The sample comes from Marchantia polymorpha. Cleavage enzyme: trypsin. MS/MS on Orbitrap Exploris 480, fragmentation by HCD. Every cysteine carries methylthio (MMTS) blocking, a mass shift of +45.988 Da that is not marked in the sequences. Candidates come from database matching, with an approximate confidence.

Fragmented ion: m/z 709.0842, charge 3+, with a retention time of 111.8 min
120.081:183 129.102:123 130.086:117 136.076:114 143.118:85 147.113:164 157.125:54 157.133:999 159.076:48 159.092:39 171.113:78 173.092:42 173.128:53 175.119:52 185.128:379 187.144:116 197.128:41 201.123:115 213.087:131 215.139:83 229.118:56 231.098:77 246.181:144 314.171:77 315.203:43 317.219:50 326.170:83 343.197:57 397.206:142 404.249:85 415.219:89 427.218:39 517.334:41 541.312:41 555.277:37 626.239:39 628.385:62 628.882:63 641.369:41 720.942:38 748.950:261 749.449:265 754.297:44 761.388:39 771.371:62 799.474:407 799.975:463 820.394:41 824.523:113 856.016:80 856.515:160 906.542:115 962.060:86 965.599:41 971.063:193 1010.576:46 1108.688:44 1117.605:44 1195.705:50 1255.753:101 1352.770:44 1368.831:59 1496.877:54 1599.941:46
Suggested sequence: AIETLTGALFQRPPLISAVK, 99%
Modifications: none
Elemental formula: C98H165N25O27
Bond coverage: 14 of 19
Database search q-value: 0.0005
Neutral mass: 2124.231 Da
Stretches of unproven order: A1-I2, G7-A8, Q11-R12, P13-L15
Assigned peaks:
m/z 157.133: a2
m/z 799.975: y15^2+i
m/z 799.474: y15^2
m/z 185.128: b2
m/z 749.449: y14^2+i
m/z 748.950: y14^2
m/z 971.063: y18^2
m/z 120.081: F immonium
m/z 147.113: y1
m/z 856.515: y16^2+i
m/z 246.181: y2
m/z 397.206: b4-18
m/z 213.087: internal ET-18
m/z 129.102: y1-18
m/z 130.086: y1-17
m/z 187.144: internal TL-28
m/z 906.542: y17^2
m/z 201.123: internal IS
m/z 824.523: y8
m/z 1255.753: y11
m/z 415.219: b4
m/z 962.060: y18-18^2
m/z 143.118: internal AV-28
m/z 404.249: y4
m/z 215.139: internal TL
m/z 856.016: y16^2
m/z 171.113: internal AV
m/z 314.171: b3
m/z 231.098: internal ET
m/z 628.882: y11^2+i
m/z 628.385: y11^2
m/z 1368.831: y12
m/z 343.197: internal LTGA
m/z 173.128: internal IS-28
m/z 317.219: y3
m/z 159.076: internal TG
m/z 1108.688: y10
m/z 517.334: y5
m/z 197.128: internal TL-18